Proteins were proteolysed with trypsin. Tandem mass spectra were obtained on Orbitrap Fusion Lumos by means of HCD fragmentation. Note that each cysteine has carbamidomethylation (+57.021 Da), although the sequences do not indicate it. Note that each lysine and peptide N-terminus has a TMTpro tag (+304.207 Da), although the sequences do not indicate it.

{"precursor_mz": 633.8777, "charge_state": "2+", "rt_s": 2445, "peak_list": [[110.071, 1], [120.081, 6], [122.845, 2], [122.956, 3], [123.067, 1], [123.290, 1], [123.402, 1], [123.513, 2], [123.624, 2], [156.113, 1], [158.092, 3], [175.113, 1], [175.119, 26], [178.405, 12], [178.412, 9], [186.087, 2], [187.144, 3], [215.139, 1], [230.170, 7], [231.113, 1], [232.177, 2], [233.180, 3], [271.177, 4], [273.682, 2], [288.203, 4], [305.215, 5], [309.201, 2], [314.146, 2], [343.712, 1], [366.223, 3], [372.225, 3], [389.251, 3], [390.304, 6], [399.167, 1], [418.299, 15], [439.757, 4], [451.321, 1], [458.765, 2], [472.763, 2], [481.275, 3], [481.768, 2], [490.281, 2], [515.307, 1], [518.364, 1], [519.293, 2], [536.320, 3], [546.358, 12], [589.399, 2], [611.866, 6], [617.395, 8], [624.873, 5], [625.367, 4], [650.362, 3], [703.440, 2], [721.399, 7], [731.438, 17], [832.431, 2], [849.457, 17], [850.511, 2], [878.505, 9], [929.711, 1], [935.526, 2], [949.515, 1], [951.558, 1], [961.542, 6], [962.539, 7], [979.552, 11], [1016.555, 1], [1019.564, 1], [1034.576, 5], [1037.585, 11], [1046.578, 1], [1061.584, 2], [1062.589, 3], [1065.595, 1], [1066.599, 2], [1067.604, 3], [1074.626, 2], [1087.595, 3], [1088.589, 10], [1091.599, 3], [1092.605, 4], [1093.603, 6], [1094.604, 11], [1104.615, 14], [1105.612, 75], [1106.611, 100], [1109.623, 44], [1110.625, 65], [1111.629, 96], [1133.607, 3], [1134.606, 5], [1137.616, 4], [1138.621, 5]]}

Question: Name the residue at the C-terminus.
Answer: The residue is arginine (R).

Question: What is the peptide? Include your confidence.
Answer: {"LQANFTIR": "confident"}

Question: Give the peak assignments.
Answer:
120.081: F immonium
158.092: y1-NH3
175.119: y1
271.177: y2-NH3
288.203: y2
305.215: tag ion
314.146: internal QAN
372.225: y3-NH3
389.251: y3
390.304: a1
418.299: b1
518.364: a2
519.293: y4-NH3
536.320: y4
546.358: b2
589.399: a3
617.395: b3
624.873: p-H2O^2+
625.367: p-NH3^2+
650.362: y5
703.440: a4
721.399: y6
731.438: b4
832.431: y7-NH3
849.457: y7
850.511: a5
878.505: b5
951.558: a6
961.542: b6-H2O
962.539: b6-H2O 13C
979.552: b6
1074.626: b7-H2O

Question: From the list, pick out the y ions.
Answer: y1, y2, y3, y4, y5, y6 and y7.

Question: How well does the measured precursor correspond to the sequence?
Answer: m/z (calc) = 633.8781; error = -0.6 ppm.